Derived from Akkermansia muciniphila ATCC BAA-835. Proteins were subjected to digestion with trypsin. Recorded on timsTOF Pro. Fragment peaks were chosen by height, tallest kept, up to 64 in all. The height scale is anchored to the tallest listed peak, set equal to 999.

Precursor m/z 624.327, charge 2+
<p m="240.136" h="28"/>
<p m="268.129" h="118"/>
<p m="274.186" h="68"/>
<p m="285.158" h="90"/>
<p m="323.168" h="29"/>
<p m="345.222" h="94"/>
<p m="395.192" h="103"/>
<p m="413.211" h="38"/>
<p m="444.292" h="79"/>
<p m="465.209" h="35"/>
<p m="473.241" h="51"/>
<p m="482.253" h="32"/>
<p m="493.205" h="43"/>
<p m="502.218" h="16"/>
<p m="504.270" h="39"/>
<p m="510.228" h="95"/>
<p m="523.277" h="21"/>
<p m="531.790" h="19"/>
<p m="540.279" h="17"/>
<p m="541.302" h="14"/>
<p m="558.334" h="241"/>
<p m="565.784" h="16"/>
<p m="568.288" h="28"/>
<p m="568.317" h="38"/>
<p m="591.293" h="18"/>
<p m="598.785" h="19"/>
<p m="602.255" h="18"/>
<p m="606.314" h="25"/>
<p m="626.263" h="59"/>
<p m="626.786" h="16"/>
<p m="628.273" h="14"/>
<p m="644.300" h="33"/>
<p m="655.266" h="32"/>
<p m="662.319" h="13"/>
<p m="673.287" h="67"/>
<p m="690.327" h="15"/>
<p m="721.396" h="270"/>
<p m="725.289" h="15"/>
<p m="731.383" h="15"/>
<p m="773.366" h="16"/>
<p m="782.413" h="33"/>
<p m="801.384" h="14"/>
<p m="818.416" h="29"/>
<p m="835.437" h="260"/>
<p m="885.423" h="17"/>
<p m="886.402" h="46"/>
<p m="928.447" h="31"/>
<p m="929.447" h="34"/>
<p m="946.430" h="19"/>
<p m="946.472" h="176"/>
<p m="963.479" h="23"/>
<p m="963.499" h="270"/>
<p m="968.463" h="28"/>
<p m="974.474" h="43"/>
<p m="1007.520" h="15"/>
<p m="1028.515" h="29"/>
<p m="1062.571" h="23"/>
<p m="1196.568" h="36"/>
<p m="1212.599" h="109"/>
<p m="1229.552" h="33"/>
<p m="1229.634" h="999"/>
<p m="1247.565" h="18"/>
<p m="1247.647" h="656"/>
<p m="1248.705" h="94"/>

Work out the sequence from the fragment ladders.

The precursor m/z of 624.327 at charge 2+ translates to a neutral mass of 1246.639 Da.

y series, C-terminal end first, starting from the mass of water plus a proton (19.018):
y2 274.186: +255.168 = a gap consistent with R + V
y3 345.222: +71.036 = A
y4 444.292: +99.070 = V
y5 558.334: +114.042 = N
y6 721.396: +163.062 = Y
y7 835.437: +114.041 = N
y8 963.499: +128.062 = Q
y9 1062.571: +99.072 = V
Gap between the last y ion and the whole peptide (MH+): 185.08 = a gap consistent with A + N, or G + Q

With a proton (1.007) as the starting point, the b ladder from the N-terminus reads:
b? 285.158: +284.151 = a gap consistent with Q + R
b? 413.211: +128.053 = Q
b? 690.327: +277.116 = a gap consistent with N + Y
b? 974.474: +284.147 = a gap consistent with F + H, or Q + R
Subtracting water and the last b ion from MH+: 255.16 = a gap consistent with R + V

These singly charged ions give only part of the sequence: <gap 185.08>VQNYNVA<gap 255.168>.

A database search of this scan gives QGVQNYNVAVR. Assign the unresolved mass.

QG weighs 185.080, for the gap of 185.08.
VR weighs 255.170, for the gap of 255.168.
Its calculated mass is 1246.642 Da, and the precursor gives 1246.639.

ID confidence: secure, 99%
Peaks accounted for: 274.186 = y(2), 345.222 = y(3), 444.292 = y(4), 558.334 = y(5), 721.396 = y(6), 835.437 = y(7), 963.499 = y(8), 482.253 = y(8)++, 1062.571 = y(9), 531.790 = y(9)++, 285.158 = b(3), 413.211 = b(4), 690.327 = b(6), 974.474 = b(9), 541.302 = y(5)-NH3, 818.416 = y(7)-NH3, 946.472 = y(8)-NH3, 523.277 = y(9)-NH3++, 268.129 = b(3)-NH3, 510.228 = b(5)-NH3, 673.287 = b(6)-NH3, 885.423 = b(8)-H2O, 886.402 = b(8)-NH3, 1247.647 = precursor